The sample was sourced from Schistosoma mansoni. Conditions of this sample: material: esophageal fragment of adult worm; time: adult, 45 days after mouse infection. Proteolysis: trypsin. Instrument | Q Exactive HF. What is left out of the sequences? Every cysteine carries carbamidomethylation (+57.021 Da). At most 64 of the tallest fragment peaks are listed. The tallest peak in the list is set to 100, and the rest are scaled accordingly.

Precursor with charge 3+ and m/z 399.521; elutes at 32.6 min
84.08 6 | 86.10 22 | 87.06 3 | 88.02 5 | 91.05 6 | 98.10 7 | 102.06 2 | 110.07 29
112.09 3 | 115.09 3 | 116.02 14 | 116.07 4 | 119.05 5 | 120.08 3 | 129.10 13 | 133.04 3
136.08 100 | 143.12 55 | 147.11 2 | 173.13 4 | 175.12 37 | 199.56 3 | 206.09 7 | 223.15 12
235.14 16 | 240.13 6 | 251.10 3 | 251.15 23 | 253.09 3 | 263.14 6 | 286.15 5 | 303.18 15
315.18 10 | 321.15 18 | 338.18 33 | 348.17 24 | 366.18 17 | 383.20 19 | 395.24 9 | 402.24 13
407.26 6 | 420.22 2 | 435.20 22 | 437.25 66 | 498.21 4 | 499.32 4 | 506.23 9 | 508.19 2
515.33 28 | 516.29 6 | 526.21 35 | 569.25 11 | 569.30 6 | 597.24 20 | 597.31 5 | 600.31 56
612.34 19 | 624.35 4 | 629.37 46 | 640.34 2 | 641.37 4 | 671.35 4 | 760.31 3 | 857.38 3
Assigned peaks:
y1 +R: 175.12
y2 +Y: 338.18
y3 +V: 437.25
y4 +Y: 600.31
y5 +A: 671.35
b2 +HL: 251.15
b3 +D: 366.18
b4 +C: 526.21
b5 +A: 597.24
b6 +Y: 760.31
y2-17: 321.15
y3-17: 420.22
b3-18: 348.17
b4-18: 508.19
a2: 223.15
a4: 498.21
a5: 569.25
internal-YV-28: 235.14
internal-YV: 263.14
imm L/I: 86.10
imm H: 110.07
imm R-17: 112.09
imm C(cam): 133.04
imm Y: 136.08
Candidate sequences:
  HLDCAYVYR: almost certain
Chemical formula: C53H77N15O15S
Monoisotopic mass: 1195.5444 Da
Matched intensity: 58%
From protein: Aldo-keto reductase, putative (G4LXS0)
Residues: 41-49
Measured neutral mass: 1195.541 Da